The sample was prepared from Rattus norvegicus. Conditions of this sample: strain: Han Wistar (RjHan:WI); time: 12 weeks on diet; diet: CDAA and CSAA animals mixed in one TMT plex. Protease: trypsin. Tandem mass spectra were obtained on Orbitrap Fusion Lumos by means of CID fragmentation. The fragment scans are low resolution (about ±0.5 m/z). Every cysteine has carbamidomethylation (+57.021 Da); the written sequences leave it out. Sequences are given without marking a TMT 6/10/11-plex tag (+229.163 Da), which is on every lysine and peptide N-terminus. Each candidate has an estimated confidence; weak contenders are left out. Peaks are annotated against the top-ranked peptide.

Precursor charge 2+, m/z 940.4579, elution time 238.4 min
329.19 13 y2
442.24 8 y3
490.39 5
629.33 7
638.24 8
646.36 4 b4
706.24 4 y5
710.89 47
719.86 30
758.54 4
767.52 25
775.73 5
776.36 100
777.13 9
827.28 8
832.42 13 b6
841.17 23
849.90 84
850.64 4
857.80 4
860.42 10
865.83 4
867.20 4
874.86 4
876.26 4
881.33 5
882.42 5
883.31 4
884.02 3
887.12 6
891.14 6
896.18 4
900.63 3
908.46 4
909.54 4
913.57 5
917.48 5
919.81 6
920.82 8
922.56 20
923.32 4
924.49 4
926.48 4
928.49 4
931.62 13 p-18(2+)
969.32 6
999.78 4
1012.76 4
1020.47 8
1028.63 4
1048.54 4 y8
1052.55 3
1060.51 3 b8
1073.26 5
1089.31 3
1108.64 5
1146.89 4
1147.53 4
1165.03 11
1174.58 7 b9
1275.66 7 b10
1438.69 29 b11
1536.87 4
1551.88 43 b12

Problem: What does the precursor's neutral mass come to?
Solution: Take the m/z, subtract 1.00728, multiply what remains by 2, and you get 1878.901 Da.

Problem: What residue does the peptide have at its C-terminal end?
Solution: Tyrosine, written Y.

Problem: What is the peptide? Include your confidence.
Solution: LDSTGELDNTYIFY
Reliability: confident, 99%

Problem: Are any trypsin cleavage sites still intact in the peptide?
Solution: Count: 0.

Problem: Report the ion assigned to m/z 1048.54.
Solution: For m/z 1048.54, the assignment is y8: the last 8 residues (LDNTYIFY), charge 1+.

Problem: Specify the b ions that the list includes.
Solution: b4, b6, b8, b9, b10, b11 and b12.

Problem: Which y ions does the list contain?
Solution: y2, y3, y5 and y8.